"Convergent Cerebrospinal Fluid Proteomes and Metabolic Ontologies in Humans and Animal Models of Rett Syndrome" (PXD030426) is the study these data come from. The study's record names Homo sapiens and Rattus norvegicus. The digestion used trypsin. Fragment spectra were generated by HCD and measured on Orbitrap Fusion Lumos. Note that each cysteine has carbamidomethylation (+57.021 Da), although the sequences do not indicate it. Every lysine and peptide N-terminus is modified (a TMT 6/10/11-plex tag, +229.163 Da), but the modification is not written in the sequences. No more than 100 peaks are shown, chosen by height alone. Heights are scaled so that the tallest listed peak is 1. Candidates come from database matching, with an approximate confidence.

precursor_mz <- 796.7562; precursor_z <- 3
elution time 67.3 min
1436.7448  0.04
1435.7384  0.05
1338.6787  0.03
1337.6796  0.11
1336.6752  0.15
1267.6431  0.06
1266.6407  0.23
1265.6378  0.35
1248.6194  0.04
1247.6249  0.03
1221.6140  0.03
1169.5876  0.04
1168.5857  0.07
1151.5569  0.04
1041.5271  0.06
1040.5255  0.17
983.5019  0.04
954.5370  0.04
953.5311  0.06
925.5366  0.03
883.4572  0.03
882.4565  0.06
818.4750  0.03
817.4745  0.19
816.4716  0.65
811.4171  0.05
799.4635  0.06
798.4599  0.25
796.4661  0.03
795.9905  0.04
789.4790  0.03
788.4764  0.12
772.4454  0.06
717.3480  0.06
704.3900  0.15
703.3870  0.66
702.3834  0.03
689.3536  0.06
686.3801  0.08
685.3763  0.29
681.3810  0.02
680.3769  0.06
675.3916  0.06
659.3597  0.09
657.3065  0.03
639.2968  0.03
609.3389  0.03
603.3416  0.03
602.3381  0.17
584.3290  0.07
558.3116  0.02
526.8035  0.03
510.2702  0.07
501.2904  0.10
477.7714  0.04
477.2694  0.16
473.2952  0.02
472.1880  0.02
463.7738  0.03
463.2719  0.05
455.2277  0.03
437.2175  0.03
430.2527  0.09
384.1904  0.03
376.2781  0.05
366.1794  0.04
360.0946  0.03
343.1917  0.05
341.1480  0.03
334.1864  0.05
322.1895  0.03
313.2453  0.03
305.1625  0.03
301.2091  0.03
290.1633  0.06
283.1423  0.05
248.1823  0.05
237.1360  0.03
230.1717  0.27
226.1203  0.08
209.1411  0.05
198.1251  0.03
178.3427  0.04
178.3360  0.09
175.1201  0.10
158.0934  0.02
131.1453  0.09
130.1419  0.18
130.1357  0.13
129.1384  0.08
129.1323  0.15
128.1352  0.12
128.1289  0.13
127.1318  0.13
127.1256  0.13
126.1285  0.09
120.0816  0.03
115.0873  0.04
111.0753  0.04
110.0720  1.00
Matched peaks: y1 +R = 175.12 | y2 +F = 322.19 | y4 +ST = 510.27 | y5 +V = 609.34 | y6 +A = 680.38 | y7 +M = 811.42 | y8 +A = 882.46 | y9 +T = 983.50 | y10 +G = 1040.53 | y11 +Q = 1168.59 | y12 +P = 1265.64 | y13 +A = 1336.68 | y14 +V = 1435.74 | b1 +A = 301.21 | b2 +E = 430.25 | b3 +A = 501.29 | b4 +T = 602.34 | b5 +T = 703.39 | b6 +L = 816.47 | b7 +H = 953.53 | b7 2+ = 477.27 | b8 2+ +V = 526.80 | y1-NH3 = 158.09 | y2-NH3 = 305.16 | y11-NH3 = 1151.56 | y12-H2O = 1247.62 | y12-NH3 = 1248.62 | b4-H2O = 584.33 | b5-H2O = 685.38 | b6-H2O = 798.46 | a3 = 473.30 | a5 = 675.39 | a6 = 788.48 | a7 = 925.54 | PQ-CO internal = 198.13 | HV-CO internal = 209.14 | PQ internal = 226.12 | HV internal = 237.14 | PQG internal = 283.14 | PQGT internal = 384.19 | PQGTA internal = 455.23 | imm. H = 110.07 | imm. F = 120.08 | cleaved tag = 230.17 | tag reporter = 126.13 | tag reporter = 127.13 | tag reporter = 127.13 | tag reporter = 128.13 | tag reporter = 128.14 | tag reporter = 129.13 | tag reporter = 129.14 | tag reporter = 130.14 | tag reporter = 130.14 | tag reporter = 131.15 | imm. H isotope = 111.08 | b7 2+ isotope = 477.77 | b4 isotope = 603.34 | y6 isotope = 681.38 | b5-H2O isotope = 686.38 | b5 isotope = 704.39 | a6 isotope = 789.48 | b6-H2O isotope = 799.46 | b6 isotope = 817.47 | b6 2nd isotope = 818.48 | y8 isotope = 883.46 | b7 isotope = 954.54 | y10 isotope = 1041.53 | y11 isotope = 1169.59 | y12 isotope = 1266.64 | y12 2nd isotope = 1267.64 | y13 isotope = 1337.68 | y13 2nd isotope = 1338.68 | y14 isotope = 1436.74
Assignment: AEATTLHVAPQGTAMAVSTFR
Match confidence: 99%
Mods: only the fixed ones | Monoisotopic mass: 2387.2470 Da | Error: -0.1 ppm | Backbone bonds with an ion: 19 of 20 | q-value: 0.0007 | From protein: Complement component C8 gamma chain (C8G, P07360) | Protein positions: 70-90 | Neutral mass: 2387.247 Da